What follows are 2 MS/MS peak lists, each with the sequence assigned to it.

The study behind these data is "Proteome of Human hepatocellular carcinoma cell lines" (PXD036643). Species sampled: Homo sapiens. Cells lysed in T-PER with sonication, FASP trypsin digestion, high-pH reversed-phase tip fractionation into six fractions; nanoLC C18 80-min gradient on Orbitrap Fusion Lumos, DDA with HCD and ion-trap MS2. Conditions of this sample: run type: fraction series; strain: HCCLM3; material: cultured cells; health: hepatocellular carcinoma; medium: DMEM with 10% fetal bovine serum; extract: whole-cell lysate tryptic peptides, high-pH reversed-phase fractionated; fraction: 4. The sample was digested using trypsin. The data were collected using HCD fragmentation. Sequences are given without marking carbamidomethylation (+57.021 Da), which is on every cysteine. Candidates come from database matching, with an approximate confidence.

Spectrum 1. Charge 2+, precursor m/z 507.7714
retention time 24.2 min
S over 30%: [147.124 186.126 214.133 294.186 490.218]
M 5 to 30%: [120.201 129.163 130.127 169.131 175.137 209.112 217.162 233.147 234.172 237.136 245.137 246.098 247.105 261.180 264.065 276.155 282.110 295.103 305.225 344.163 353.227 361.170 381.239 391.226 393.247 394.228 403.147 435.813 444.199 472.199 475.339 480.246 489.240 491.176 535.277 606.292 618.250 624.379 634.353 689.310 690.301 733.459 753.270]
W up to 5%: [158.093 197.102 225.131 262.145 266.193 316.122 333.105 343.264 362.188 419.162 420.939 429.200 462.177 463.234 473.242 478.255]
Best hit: GSHVVGSPFK [confident]
Precursor mass error: -1.2 ppm | Intensity explained: 15% | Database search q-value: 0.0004 | From protein: Filamin-B (FLNB, O75369)
Annotated peaks: {"391.226": "y3", "478.255": "y4", "535.277": "y5", "634.353": "y6", "282.110": "b3", "480.246": "b5", "361.170": "b8++", "606.292": "b7-H2O"}

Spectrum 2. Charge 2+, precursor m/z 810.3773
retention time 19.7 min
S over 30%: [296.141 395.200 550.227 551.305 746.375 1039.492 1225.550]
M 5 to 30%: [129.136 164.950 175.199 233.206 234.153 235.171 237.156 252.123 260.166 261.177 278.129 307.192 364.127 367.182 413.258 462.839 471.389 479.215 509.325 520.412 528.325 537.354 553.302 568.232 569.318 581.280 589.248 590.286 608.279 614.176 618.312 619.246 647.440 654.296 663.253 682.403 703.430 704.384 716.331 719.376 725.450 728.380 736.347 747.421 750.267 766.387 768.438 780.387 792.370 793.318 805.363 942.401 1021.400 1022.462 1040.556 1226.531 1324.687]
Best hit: GTHVWPHTGPTNCR [probable]
Precursor mass error: -1.4 ppm | Intensity explained: 38% | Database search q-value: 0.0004 | From protein: Aspartyl/asparaginyl beta-hydroxylase (ASPH, Q12797)
Annotated peaks: {"550.227": "y4", "805.363": "y7", "942.401": "y8", "1039.492": "y9", "1225.550": "y10", "296.141": "b3", "395.200": "b4", "581.280": "b5", "1022.462": "y9-NH3", "654.296": "y11-NH3++", "278.129": "b3-H2O"}